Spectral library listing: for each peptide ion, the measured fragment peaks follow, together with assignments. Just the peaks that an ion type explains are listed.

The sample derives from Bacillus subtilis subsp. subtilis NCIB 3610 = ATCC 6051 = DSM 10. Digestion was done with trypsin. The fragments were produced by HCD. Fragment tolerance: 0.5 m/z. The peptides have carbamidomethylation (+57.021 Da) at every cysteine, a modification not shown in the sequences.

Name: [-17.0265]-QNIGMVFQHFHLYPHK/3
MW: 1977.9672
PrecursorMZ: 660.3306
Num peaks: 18
284.16 32 y2
311.17 49 a3
339.15 32 b3
381.19 60 y3
382.18 20 y3 M+1
396.12 100 b4
397.18 29 b4 M+1
451.05 17 b8(2+)
511.20 25 b9-NH3(2+) or b9-H2O(2+)
527.07 20 b5
544.20 19 y4
604.26 22 y9(2+)
677.66 68 y10(2+)
727.18 56 y11(2+)
792.86 27 y12(2+)
820.95 42 y13(2+)
941.51 26 y7
942.47 17 y7 M+1
Estimated probability: 99%

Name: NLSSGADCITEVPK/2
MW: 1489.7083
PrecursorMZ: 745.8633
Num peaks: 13
211.10 20 b2-NH3
226.14 22 y2-H2O
228.18 76 b2
244.15 100 y2
297.22 20 b3-H2O
315.18 15 b3
343.24 27 y3
472.24 21 y4
573.18 26 y5
846.33 11 y7
961.38 15 y8
1176.53 17 y11
1177.64 14 y11 M+1
Estimated probability: 99%